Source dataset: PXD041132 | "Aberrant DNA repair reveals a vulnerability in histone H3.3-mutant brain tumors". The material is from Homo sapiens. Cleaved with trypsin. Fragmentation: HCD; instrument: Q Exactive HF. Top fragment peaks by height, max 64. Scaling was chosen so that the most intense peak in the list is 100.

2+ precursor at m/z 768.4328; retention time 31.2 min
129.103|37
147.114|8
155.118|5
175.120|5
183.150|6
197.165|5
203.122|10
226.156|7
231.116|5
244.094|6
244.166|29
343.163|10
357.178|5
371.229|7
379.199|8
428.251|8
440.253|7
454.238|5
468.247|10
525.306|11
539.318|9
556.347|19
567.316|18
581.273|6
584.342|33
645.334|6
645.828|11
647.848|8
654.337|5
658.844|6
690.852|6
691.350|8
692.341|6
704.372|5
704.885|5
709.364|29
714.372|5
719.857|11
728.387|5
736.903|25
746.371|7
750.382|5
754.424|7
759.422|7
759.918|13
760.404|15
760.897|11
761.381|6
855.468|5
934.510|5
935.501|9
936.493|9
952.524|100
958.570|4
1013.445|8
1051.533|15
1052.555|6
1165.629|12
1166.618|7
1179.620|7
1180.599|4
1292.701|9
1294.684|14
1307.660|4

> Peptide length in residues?
Residue count: 14.

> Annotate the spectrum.
129.103 (y1-H2O) | 147.114 (y1) | 226.156 (y2-H2O) | 244.094 (int(EN)) | 244.166 (y2) | 343.163 (int(ENV)) | 357.178 (int(IEN)) | 371.229 (b3) | 468.247 (b4-NH3) | 556.347 (a5) | 567.316 (b5-NH3) | 581.273 (int(PTGPNN)) | 584.342 (b5) | 647.848 (y12^2+) | 704.372 (y13^2+) | 754.424 (y7) | 759.422 (prec-H2O^2+) | 759.918 (prec-NH3^2+) | 855.468 (y8) | 934.510 (y9-H2O) | 935.501 (y9-NH3) | 952.524 (y9) | 1165.629 (y11) | 1292.701 (b12) | 1294.684 (y12)

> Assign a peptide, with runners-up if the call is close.
KIENVPTGPNNKPK, 0.99